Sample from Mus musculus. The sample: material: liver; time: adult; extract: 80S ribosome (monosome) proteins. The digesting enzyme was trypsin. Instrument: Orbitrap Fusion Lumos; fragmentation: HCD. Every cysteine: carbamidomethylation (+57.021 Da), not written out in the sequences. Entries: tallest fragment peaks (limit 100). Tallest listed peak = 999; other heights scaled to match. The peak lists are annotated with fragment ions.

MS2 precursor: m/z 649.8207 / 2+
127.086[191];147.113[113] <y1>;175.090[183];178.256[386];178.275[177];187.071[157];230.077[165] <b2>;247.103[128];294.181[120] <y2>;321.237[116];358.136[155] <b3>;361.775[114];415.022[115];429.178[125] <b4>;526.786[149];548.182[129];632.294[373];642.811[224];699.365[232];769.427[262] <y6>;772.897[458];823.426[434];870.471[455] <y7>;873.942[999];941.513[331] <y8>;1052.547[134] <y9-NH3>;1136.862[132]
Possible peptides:
#1 [+43.0058]-GEQATFNTLFK - 0.85
Elemental formula: C58H87N15O19 | Bond coverage: 6 of 10 | Stretches of unproven order: G1-E2, F6-L9